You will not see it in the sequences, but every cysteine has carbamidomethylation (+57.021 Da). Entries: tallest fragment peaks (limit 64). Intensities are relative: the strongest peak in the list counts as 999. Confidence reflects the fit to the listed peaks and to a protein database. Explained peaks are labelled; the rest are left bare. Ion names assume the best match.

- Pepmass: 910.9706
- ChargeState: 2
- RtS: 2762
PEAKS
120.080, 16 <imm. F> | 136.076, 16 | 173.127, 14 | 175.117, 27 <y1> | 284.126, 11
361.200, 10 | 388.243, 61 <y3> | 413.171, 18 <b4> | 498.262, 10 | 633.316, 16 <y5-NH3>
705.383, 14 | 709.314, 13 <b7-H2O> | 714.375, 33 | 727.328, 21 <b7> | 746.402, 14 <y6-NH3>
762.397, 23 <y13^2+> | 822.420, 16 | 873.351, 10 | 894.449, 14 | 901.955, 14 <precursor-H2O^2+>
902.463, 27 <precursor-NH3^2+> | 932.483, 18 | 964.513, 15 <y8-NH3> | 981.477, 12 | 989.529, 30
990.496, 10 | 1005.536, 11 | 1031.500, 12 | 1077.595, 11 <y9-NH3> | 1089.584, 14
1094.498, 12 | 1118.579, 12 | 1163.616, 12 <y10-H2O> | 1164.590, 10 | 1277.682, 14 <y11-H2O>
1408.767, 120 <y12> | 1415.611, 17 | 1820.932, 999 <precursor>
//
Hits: {"[Gln->pyro-Glu]-QSVDLNSIAFLFDGRR": "90%"}
Monoisotopic mass: 1819.9217 Da
Matched intensity: 82%
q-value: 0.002
Residues the ladder does not order: Q1-V3, L5-S7, I8-D13, G14-R15

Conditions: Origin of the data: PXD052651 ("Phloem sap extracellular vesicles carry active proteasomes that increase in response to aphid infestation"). The sample was taken from Cucumis melo var. momordica. Recorded for this sample: material: phloem sap extracellular vesicles. Peptides were produced with trypsin as the protease. The data come from TripleTOF 5600.